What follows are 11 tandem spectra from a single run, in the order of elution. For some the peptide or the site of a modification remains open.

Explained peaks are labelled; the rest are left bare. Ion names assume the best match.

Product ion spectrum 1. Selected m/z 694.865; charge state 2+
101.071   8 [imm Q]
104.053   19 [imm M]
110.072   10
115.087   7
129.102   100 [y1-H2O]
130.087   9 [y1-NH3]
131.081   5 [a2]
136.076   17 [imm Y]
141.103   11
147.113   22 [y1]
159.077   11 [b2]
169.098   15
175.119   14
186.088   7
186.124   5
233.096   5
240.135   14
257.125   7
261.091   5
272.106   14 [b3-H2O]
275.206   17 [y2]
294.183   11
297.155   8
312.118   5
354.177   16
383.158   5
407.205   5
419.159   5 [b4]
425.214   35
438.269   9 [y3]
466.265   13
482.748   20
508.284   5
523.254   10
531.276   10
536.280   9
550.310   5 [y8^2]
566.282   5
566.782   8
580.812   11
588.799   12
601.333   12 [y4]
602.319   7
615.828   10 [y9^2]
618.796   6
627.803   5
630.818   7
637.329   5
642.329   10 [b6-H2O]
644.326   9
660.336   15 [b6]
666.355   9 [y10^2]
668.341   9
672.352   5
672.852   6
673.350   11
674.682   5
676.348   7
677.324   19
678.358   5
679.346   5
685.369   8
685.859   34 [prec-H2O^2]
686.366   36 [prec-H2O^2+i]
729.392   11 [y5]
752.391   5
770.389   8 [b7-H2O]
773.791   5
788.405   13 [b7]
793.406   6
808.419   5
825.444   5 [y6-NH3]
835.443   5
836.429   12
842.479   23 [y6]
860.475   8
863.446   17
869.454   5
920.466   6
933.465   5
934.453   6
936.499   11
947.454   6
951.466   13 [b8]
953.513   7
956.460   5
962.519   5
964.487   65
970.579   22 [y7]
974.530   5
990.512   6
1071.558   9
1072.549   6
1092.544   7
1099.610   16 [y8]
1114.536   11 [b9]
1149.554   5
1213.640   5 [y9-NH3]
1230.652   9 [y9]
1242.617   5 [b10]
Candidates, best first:
  GTMEKLQYYKK (prob. 0.99)
Cleavages seen: 10 of 10; Source protein: Molecular chaperone (Amuc_1789, B2UMQ1); Species: Akkermansia muciniphila

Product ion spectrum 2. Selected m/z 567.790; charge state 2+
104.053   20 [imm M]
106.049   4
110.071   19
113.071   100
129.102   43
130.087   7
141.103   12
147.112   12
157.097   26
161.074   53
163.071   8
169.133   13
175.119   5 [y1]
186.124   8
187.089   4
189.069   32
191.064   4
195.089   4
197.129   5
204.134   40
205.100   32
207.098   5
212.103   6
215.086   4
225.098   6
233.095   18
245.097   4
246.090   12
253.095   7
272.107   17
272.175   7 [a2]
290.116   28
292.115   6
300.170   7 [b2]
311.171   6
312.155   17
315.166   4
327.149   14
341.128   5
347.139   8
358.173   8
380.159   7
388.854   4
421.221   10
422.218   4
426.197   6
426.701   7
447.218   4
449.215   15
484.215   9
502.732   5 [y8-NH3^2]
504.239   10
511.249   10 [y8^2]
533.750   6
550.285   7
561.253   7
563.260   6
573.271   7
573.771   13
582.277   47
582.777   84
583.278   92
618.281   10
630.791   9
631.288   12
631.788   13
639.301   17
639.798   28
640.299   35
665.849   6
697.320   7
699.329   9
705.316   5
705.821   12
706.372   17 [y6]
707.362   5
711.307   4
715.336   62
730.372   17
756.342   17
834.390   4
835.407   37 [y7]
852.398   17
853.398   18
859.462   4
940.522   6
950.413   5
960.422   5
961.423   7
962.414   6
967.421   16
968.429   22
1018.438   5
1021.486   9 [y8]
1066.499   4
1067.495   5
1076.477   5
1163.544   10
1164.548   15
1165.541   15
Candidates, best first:
  IWESANKMR (prob. 0.90)
Cleavages seen: 4 of 8; Source protein: site-specific DNA-methyltransferase (adenine-specific) (Amuc_1915, B2UNL2); Species: Akkermansia muciniphila
Probably co-isolated: GMTMNPVDHPNGGGEGK/3 at m/z 566.58, with y1 147.112; b2 189.069; y2 204.134; b3 290.116; y5 447.218; y6 504.239; y7 618.281; y8 715.336; y9 852.398; y10 967.421; y12 1163.544

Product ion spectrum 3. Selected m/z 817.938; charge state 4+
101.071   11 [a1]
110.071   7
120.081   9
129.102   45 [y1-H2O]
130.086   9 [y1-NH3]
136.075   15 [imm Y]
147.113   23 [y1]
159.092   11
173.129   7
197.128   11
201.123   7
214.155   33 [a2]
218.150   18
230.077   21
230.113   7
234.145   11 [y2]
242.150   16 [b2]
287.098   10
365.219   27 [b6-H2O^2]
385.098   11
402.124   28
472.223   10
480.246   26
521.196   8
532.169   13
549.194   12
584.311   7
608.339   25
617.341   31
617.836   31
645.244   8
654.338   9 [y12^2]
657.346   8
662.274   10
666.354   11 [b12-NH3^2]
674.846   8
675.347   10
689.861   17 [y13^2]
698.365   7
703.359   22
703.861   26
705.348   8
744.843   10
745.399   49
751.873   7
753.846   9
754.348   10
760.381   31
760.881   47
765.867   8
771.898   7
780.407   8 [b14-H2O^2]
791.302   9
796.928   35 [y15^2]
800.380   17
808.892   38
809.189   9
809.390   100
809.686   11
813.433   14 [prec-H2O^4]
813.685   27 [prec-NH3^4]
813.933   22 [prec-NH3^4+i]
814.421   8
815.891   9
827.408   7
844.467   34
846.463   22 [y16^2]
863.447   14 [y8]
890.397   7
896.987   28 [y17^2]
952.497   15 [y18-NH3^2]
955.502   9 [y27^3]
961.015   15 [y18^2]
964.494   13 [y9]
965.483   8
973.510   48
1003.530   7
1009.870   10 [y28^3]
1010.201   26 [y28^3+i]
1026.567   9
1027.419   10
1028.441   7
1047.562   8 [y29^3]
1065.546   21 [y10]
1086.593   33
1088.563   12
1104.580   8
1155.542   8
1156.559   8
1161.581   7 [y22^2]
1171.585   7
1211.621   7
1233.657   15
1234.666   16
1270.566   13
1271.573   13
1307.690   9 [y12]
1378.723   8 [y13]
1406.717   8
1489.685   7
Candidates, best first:
  QIYTLKTVDNATQTVTIANKTTGEQTTLSK (prob. 0.99)
Cleavages seen: 15 of 29; Source protein: Uncharacterized protein (Amuc_1099, B2UR40); Species: Akkermansia muciniphila

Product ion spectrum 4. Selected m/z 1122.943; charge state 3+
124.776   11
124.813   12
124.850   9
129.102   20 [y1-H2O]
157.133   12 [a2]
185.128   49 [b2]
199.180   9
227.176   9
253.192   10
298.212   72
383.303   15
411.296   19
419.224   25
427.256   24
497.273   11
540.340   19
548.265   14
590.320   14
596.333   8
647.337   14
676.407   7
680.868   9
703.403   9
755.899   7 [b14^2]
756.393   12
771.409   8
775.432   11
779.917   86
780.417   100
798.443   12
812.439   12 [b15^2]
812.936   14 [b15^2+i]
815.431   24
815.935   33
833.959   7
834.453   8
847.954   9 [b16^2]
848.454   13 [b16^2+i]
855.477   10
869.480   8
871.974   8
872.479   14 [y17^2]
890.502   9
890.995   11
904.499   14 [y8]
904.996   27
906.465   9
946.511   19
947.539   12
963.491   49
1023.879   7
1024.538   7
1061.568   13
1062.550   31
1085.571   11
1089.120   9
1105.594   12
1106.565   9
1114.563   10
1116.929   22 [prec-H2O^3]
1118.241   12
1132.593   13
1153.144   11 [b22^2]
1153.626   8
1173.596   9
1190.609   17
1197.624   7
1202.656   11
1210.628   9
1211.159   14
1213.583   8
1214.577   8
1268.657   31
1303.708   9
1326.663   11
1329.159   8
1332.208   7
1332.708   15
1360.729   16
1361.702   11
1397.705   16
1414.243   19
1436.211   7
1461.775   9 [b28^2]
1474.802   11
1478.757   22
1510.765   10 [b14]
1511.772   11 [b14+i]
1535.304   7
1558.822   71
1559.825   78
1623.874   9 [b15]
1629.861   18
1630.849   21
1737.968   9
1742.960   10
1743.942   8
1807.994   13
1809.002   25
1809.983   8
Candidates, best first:
  ALSVLM(+15.99)VDYSCAIKLATPISVISAMKEAAARK (prob. 0.45)
  VNLVTPALFALASTPEEMARQDVAAVREIVR (prob. 0.10)
The evidence is split between these peptides.
Probably co-isolated: IALIEYKDGEKSYILAPTGLQVGMKVESGQK/3 at m/z 1122.61, with b3 298.212; b4 411.296; y4 419.224; b5 540.340; y6 647.337; b6 703.403; y7 775.432; y9 963.491; b10 1132.593; y12 1303.708; y13 1360.729; y16 1629.861; y17 1742.960; b16 1807.994

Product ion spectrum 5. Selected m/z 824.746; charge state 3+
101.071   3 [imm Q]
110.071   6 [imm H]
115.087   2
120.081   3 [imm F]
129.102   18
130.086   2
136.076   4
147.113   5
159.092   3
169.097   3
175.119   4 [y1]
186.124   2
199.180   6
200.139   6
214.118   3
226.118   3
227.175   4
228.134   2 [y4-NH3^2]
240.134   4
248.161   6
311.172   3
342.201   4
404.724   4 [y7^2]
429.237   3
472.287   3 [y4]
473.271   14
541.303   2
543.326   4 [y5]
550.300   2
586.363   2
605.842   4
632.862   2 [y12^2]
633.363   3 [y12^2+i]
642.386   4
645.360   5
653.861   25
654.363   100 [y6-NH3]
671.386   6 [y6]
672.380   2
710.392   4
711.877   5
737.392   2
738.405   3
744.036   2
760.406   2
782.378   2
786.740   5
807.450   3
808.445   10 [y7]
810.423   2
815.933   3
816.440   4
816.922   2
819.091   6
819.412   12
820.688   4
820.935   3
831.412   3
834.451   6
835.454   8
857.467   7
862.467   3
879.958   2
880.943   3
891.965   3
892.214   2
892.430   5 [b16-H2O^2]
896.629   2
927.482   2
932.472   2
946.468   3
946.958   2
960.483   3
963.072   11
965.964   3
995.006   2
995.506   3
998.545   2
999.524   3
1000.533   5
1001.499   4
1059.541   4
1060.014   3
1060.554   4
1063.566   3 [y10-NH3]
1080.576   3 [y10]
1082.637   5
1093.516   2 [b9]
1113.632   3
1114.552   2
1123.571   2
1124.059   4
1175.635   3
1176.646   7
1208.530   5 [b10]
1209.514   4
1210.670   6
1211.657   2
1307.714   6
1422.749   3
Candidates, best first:
  DFIRDMISDDLASGKHQAPVTR (prob. 0.90)
Cleavages seen: 8 of 21; Source protein: Glutamine--tRNA ligase (glnS, B2UNE7); Species: Akkermansia muciniphila
Probably co-isolated: LLDPPLHEFLPQTK/2 at m/z 824.46, with y1 147.113; b2 227.175; y2 248.161; b3 342.201; y4 473.271; y7 862.467; y8 999.524

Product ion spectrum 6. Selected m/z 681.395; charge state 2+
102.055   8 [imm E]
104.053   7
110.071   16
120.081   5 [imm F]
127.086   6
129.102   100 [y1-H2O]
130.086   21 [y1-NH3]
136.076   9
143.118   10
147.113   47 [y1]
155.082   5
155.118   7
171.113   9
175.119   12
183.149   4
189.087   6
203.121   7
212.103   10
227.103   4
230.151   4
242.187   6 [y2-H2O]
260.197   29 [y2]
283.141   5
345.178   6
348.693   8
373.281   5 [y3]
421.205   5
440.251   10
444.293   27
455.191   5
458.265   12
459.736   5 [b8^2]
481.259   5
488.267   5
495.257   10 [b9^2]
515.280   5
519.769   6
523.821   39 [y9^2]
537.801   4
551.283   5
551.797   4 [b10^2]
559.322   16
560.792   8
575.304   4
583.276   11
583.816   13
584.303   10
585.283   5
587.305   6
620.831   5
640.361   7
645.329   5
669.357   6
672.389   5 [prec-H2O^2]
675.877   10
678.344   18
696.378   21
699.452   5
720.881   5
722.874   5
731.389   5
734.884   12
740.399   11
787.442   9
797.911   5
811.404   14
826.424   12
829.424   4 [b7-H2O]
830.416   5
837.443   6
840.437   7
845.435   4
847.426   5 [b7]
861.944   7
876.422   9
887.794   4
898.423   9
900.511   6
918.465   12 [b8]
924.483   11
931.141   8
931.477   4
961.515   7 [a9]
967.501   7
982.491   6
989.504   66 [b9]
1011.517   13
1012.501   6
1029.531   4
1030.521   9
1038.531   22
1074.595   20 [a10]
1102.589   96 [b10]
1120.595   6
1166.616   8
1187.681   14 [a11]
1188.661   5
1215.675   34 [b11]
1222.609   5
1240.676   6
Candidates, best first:
  ISDFREVAALIK (prob. 0.99)
Cleavages seen: 6 of 11; Source protein: 3-isopropylmalate dehydratase large subunit (leuC, B2UPW8); Species: Akkermansia muciniphila
Probably co-isolated: DTKLGPEEITRDIPNAGDEALKNLDHDGVIR/5 at m/z 681.15, with y1 175.119; b3 345.178; y4 444.293; b5 515.280; y5 559.322; y6 696.378; y7 811.404; y8 924.483; y9 1038.531

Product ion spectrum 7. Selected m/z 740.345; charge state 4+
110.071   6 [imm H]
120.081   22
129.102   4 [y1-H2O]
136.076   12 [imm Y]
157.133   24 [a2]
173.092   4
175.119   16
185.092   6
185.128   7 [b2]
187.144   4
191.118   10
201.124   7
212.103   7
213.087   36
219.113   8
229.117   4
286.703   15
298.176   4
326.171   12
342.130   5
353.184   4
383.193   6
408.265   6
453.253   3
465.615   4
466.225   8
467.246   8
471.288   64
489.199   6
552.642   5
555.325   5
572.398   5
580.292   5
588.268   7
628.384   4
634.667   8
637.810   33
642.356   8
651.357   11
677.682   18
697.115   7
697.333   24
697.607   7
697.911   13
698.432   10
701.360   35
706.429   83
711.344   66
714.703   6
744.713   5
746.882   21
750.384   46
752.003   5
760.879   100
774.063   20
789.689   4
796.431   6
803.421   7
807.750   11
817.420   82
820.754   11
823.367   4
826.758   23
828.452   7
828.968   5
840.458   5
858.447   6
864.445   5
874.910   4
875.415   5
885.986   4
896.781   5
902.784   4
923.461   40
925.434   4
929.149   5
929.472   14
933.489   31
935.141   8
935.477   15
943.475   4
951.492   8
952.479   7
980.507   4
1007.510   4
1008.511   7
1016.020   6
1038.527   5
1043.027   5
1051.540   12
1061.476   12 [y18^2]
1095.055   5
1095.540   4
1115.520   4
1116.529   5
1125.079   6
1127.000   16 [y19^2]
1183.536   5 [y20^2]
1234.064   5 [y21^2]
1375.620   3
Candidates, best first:
  AISGYTLMCDYSERANQLEHGGQWTK (prob. 0.60)

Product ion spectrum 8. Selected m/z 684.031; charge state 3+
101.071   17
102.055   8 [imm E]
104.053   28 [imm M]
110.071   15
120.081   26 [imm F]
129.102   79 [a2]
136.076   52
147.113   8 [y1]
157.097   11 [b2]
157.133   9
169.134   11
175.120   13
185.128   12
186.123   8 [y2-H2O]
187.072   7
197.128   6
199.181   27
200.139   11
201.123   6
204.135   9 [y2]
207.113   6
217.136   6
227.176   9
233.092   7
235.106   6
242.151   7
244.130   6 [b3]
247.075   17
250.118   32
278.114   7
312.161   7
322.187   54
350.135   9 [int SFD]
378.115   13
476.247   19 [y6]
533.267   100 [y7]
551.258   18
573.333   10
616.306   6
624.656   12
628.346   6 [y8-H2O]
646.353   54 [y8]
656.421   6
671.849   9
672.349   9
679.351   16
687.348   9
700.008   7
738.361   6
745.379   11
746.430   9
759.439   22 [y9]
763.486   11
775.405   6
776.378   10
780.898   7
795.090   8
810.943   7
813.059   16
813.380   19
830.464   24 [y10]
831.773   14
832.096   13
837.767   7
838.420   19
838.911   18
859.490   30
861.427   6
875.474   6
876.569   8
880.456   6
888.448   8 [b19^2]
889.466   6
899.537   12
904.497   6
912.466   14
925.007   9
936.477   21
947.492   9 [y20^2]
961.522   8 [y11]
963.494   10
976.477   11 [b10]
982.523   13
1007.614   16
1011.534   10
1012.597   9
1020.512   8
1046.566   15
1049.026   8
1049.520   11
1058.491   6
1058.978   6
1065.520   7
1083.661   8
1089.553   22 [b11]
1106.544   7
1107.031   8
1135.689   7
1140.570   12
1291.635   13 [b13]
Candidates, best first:
  GVSFDVGKGELMALIGGSGAGK (prob. 0.90)
Cleavages seen: 12 of 21; Source protein: ABC transporter related (Amuc_0160, B2ULW0); Species: Akkermansia muciniphila

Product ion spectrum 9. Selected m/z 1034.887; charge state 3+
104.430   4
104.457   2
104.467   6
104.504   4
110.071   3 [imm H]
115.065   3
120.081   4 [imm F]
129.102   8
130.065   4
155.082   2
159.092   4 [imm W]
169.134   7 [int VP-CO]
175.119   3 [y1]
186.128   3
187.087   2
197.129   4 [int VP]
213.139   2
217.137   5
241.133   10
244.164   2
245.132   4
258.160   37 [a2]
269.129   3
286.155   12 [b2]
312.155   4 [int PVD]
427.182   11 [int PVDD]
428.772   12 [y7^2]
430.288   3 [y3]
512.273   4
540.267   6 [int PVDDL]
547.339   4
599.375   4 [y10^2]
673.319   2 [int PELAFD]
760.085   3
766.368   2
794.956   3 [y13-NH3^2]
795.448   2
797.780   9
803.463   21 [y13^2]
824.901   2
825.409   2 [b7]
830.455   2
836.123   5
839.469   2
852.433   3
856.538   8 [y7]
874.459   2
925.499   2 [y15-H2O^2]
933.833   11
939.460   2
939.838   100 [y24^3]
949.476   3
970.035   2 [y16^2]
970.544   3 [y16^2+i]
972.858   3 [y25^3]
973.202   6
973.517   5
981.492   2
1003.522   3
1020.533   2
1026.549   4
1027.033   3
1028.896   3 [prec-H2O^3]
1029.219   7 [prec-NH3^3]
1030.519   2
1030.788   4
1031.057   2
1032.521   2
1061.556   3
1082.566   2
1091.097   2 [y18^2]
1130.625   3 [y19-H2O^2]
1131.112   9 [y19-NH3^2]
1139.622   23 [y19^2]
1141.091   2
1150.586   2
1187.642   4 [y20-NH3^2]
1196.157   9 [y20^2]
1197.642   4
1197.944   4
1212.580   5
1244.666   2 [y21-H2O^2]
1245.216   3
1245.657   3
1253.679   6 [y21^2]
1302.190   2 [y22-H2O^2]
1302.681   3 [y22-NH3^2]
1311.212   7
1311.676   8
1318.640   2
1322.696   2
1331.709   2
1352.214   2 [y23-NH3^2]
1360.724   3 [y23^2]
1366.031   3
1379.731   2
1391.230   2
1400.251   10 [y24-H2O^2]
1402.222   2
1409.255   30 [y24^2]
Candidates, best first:
  WVPVDDLPELAFDHRDIIDLALERVR (prob. 0.99)
Cleavages seen: 13 of 25; Source protein: NUDIX hydrolase (Amuc_0278, B2UMR4); Species: Akkermansia muciniphila

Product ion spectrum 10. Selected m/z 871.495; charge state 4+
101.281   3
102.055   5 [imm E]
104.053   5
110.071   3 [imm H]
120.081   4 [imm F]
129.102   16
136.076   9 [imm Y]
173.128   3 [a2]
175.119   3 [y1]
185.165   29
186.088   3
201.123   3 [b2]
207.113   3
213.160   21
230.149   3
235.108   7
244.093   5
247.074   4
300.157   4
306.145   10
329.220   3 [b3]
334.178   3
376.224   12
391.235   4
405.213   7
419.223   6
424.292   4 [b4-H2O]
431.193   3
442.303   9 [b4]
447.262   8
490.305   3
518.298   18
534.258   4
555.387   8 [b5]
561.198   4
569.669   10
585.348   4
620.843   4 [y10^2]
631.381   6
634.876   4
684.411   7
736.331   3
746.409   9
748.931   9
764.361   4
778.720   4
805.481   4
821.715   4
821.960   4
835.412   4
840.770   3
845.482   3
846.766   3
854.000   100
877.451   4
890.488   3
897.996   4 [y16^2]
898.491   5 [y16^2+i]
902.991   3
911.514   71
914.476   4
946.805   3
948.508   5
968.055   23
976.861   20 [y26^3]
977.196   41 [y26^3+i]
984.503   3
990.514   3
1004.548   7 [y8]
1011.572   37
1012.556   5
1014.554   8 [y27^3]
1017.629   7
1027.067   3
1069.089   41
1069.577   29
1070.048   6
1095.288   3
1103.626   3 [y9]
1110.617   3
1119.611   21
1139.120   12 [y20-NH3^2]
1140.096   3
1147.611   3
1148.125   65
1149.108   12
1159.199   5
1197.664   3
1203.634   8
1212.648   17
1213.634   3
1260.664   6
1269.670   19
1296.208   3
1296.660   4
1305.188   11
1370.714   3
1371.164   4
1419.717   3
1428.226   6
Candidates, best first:
  VTKLLPYGAFVELEKGVEGLVHVSELSWVKR (prob. 0.90)
Cleavages seen: 9 of 30; Source protein: 30S ribosomal protein S1 (Amuc_0247, B2UME1); Species: Akkermansia muciniphila

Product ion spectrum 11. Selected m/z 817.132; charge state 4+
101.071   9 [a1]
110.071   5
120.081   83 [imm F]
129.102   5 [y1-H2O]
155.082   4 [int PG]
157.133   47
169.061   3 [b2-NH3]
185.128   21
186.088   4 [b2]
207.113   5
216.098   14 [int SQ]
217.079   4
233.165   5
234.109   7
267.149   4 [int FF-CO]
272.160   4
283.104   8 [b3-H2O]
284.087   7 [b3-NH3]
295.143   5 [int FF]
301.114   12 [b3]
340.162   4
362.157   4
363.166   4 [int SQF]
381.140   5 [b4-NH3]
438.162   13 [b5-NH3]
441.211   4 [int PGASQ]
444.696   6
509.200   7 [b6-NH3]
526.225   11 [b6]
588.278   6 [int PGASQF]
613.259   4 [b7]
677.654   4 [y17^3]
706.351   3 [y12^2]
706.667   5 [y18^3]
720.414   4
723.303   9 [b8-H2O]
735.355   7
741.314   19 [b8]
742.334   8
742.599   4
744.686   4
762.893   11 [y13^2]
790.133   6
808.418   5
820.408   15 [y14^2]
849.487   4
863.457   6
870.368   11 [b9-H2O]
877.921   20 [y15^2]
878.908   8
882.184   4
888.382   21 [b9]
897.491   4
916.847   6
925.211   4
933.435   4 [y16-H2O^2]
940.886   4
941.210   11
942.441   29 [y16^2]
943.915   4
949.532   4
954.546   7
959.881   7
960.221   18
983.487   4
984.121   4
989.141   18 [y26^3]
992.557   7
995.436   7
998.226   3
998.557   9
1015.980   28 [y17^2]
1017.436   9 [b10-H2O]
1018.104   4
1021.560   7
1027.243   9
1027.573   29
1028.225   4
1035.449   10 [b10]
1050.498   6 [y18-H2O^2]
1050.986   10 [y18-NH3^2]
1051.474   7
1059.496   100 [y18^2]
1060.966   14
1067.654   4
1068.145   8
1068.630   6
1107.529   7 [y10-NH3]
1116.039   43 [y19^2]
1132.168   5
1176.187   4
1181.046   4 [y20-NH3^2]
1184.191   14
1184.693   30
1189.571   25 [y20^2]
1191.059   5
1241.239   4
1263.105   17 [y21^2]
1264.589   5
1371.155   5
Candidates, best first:
  QGDPGASQFFISFEDDLMRNFGAAERMTK (prob. 0.99)
Cleavages seen: 14 of 28; Source protein: Protein translocase subunit SecA (secA, B2UPV6); Species: Akkermansia muciniphila

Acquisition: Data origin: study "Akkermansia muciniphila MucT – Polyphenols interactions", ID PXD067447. Taxonomy: Akkermansia muciniphila ATCC BAA-835. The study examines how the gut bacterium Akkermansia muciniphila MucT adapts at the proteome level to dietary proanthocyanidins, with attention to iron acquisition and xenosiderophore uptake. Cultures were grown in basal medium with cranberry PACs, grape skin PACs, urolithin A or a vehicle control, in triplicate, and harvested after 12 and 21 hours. Experimental condition: strain: MucT (ATCC BAA-835); material: cells; medium: basal medium; treatment: vehicle control; time: 21 h. The enzyme used for digestion was trypsin. The instrument in this experiment was Orbitrap Exploris 480; ions were fragmented by HCD.